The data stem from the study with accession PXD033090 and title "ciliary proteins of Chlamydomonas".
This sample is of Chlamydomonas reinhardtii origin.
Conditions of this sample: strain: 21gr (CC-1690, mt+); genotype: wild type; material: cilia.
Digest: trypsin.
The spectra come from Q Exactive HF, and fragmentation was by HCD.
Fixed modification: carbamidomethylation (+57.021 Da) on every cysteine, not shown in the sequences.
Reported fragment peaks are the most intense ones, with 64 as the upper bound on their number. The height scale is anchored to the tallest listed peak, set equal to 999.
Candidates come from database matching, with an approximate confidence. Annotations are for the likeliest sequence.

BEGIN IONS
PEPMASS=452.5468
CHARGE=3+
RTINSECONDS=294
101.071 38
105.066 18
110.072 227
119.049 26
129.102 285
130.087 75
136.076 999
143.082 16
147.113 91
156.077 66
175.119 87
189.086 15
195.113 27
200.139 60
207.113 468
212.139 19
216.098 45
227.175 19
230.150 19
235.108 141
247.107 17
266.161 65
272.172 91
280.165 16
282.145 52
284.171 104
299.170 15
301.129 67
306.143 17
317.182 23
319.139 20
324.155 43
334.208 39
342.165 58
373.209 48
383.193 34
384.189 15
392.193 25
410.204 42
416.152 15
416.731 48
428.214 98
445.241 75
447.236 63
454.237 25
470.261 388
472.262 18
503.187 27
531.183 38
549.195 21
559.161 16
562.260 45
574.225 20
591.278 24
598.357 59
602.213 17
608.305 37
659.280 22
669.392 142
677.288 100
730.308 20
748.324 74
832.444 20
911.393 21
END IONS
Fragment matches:
m/z 147.113: y1
m/z 284.171: y2
m/z 447.236: y3
m/z 562.260: y4
m/z 677.288: y5
m/z 748.324: y6
m/z 911.393: y7
m/z 230.150: b2
m/z 317.182: b3
m/z 445.241: b4
m/z 608.305: b5
m/z 129.102: y1-H2O
m/z 130.087: y1-NH3
m/z 266.161: y2-H2O
m/z 659.280: y5-H2O
m/z 730.308: y6-H2O
m/z 212.139: b2-H2O
m/z 299.170: b3-H2O
m/z 428.214: b4-NH3
m/z 591.278: b5-NH3
m/z 189.086: int(TS)
m/z 216.098: int(SQ)
m/z 301.129: int(YH)
m/z 531.183: int(DDYH)
m/z 101.071: imm. Q
m/z 110.072: imm. H
m/z 136.076: imm. Y
Rank 1: KTSQYADDYHK, firm, 99%
Calculated monoisotopic mass: 1354.6153 Da
Error: +2.4 ppm
Share of listed intensity explained: 54%
Cleavages seen: 9 of 10
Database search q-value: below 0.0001
Source protein: Flagellar associated protein (CHLRE_03g199500v5, A0A2K3DZI2)
Taxon: Chlamydomonas reinhardtii
Observed mass: 1354.619 Da
Residues the ladder does not order: K1-T2
Probable second peptide in the scan: AYAKPPEK, charge 2, m/z 452.25; its peaks: b2 235.108, b3 306.143, y3 373.209, y4 470.261, y5 598.357, y6 669.392